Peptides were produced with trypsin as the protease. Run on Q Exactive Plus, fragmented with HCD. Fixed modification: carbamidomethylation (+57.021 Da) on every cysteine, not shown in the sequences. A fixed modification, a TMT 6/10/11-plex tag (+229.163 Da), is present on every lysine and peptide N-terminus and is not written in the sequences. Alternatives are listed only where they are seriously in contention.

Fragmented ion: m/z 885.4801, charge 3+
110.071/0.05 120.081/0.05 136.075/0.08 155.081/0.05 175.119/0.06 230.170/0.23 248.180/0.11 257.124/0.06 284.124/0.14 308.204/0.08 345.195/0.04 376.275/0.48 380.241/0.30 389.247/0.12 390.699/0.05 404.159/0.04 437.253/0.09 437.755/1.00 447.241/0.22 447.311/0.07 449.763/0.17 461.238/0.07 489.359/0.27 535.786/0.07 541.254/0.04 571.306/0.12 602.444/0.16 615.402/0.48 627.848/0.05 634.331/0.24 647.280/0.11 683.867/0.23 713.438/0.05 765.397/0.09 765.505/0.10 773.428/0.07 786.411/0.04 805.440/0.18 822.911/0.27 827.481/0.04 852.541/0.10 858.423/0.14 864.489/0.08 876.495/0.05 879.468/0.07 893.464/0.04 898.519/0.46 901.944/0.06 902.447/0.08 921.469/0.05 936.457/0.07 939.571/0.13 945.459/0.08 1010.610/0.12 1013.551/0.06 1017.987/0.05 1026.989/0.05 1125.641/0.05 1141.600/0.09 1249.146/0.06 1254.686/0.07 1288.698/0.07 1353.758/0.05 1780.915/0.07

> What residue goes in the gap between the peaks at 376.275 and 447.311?
The separation is 71.036, consistent with alanine (A) at residue mass 71.037.

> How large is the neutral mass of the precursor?
The value is 2653.418 Da, the product of (m/z − 1.00728) and 3.

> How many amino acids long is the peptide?
It contains 23 residues.

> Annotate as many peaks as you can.
615.402 is y4, 376.275 is y1, 898.519 is b7, 230.170 is cleaved tag, 449.763 is y7++, 284.124 is PGE internal, 1141.600 is b10, 308.204 is y4++, 447.311 is y2, 879.468 is prec-H2O+++, 1254.686 is b11, 1013.551 is b8, 257.124 is ANA internal, 713.438 is b5, 1353.758 is b12, 827.481 is b6, 404.159 is ANAM(+15.99) internal

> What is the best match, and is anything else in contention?
ALGLENAN(+0.98)GALVANAM(+15.99)PGEPAAK 95%

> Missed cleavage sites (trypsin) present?
None.

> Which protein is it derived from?
Probable periplasmic serine endoprotease DegP-like (DQK91_11640, A0A6P1ZI47), residues 283 to 305.

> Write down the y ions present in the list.
y1, y2, y4 and y7.